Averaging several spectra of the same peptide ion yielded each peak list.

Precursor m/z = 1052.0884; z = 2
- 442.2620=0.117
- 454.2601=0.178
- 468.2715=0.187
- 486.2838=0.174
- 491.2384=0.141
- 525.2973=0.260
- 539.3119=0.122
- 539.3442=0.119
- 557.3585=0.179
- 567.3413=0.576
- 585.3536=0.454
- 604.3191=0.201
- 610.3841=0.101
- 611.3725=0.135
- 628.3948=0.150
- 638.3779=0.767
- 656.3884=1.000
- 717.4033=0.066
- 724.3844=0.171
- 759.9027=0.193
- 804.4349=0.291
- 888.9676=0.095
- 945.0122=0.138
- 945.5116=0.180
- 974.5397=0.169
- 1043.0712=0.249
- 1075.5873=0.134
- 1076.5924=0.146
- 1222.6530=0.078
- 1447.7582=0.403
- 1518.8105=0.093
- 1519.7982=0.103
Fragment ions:
| m/z | ion |
|---|---|
| 468.2715 | b5-18 |
| 486.2838 | b5 |
| 491.2384 | y4 |
| 557.3585 | a6 |
| 567.3413 | b6-18 |
| 585.3536 | b6 |
| 604.3191 | y5 |
| 628.3948 | a7 |
| 638.3779 | b7-18 |
| 656.3884 | b7 |
| 717.4033 | y6 |
| 724.3844 | y13^2 |
| 759.9027 | y14^2 |
| 804.4349 | y7 |
| 945.0122 | y18^2 |
| 945.5116 | y18^2 isotope |
| 974.5397 | y9 |
| 1043.0712 | parent-18^2 |
| 1075.5873 | y10 |
| 1076.5924 | y10 isotope |
| 1222.6530 | y11 |
| 1447.7582 | y13 |
| 1518.8105 | y14 |
| 1519.7982 | y14 isotope |
Candidate sequences:
1. LTLGTVAPQFTGISIIENTK, 0.99
Modified residues: none | Formula: C95H159N23O30 | Calculated monoisotopic mass: 2102.1623 Da | Share of listed intensity explained: 85% | Cleavages seen: 11 of 19

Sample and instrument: Taxonomy: Zea mays. Fragmentation type: CID.